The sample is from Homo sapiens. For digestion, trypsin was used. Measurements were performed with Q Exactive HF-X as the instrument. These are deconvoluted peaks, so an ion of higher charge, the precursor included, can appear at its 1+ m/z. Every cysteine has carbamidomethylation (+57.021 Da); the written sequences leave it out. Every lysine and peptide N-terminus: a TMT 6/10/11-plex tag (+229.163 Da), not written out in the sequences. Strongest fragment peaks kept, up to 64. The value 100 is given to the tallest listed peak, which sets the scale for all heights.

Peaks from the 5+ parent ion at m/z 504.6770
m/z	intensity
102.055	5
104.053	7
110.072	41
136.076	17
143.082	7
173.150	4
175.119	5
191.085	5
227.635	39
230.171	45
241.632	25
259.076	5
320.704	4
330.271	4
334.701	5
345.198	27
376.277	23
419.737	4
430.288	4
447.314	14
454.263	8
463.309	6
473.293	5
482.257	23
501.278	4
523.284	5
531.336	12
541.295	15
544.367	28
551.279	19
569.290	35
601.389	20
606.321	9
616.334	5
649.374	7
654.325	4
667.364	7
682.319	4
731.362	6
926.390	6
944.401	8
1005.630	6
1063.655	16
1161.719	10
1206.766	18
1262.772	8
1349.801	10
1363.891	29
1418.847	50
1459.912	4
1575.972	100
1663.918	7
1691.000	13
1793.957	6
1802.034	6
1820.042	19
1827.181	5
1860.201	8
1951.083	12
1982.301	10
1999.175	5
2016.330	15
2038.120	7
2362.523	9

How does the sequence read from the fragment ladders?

The neutral mass calculated from the precursor m/z 504.6770 and charge 5+ is 2518.349 Da.

Reading from the C-terminal end, the y series starts at water plus a proton (19.018):
y1 376.277: +357.259 = K(+229.16)
y2 463.309: +87.032 = S
y(n) 649.374: +186.065 = tentatively W, or A + D, or E + G, order unknown
y(n) 1363.891: +714.517 = maybe K(+229.16) + K(+229.16)
y(n) 1575.972: +212.081 = tentatively D + P, order unknown
y(n) 1691.000: +115.028 = D
y(n) 1820.042: +129.042 = E
y(n) 1951.083: +131.041 = M
y(n) 2038.120: +87.037 = S
Spacing between the final y ion and MH+: 481.24 = tentatively D + H, after taking off the terminal +229.16, order unknown

The b ions, taken from the N-terminus, build up from a proton (1.007):
b1 345.198: +344.191 = D with the terminal +229.16
b2 482.257: +137.059 = H
b3 569.290: +87.033 = S
b(n) 944.401: +375.111 = a stretch that the mass alone does not identify

That gives DHSMED[212.081 Da][714.517 Da][186.065 Da]SK; these steps do not settle the rest.

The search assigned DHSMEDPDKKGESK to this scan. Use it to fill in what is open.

PD accounts for the 212.081 gap (calc. 212.080).
K(tmt)K(tmt) accounts for the 714.517 gap (calc. 714.516).
GE accounts for the 186.065 gap (calc. 186.064).
Total: 2518.351 Da calculated, 2518.349 Da from the precursor.

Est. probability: 99%
Ions assigned: {"1575.972": "y8", "230.171": "cleaved tag", "110.072": "imm H", "569.290": "b3", "1363.891": "y6", "345.198": "b1", "241.632": "b2++", "482.257": "b2", "376.277": "y1", "1820.042": "y10", "551.279": "b3-H2O", "541.295": "a3", "1691.000": "y9", "1951.083": "y11", "454.263": "a2", "944.401": "b6", "649.374": "y4", "2038.120": "y12", "104.053": "imm M", "926.390": "b6-H2O", "1802.034": "y10-H2O", "463.309": "y2", "102.055": "imm E", "473.293": "int. DK", "682.319": "b4-H2O", "501.278": "p-NH3^5"}